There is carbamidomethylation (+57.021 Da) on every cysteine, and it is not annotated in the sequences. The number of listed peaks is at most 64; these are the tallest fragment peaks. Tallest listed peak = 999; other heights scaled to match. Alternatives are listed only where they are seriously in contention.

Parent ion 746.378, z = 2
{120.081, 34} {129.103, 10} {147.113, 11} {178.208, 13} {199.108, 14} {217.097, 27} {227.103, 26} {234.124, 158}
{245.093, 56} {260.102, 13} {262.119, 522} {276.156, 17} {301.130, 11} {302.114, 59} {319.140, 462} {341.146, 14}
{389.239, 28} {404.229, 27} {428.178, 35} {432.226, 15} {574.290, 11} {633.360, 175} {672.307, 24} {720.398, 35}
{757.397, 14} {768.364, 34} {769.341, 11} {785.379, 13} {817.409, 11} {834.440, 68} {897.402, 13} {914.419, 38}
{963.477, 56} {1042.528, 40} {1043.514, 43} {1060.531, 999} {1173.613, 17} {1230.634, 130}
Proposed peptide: NFGLPENSPFLEK - confident, 99%
Intensity explained: 94% | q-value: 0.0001 | Observed mass: 1490.741 Da | Stretches of unproven order: N1-F2, P9-F10
Annotation: {"y1": 147.113, "y2": 276.156, "y3": 389.239, "y5": 633.360, "y6": 720.398, "y7": 834.440, "y8": 963.477, "y9": 1060.531, "y10": 1173.613, "y11": 1230.634, "b2": 262.119, "b3": 319.140, "b4": 432.226, "y1-H2O": 129.103, "y7-NH3": 817.409, "y9-H2O": 1042.528, "y9-NH3": 1043.514, "b2-NH3": 245.093, "b3-H2O": 301.130, "b3-NH3": 302.114, "a2": 234.124, "a4": 404.229, "internal PE-CO": 199.108, "internal PE": 227.103, "internal PEN": 341.146, "internal PENS": 428.178, "imm F": 120.081}

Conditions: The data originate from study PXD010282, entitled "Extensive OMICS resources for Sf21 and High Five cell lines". The study's record names Spodoptera frugiperda and Trichoplusia ni. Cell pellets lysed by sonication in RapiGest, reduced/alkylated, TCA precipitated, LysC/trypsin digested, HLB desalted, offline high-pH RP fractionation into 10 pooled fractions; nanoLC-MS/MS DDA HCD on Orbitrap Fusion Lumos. Experimental condition: strain: High Five; material: cells; extract: tryptic peptides, high pH reversed-phase prefractionated; method: MaxQuant Andromeda peak list, HCD FTMS. Digestion protease: trypsin. These are deconvoluted peaks, so an ion of higher charge, the precursor included, can appear at its 1+ m/z.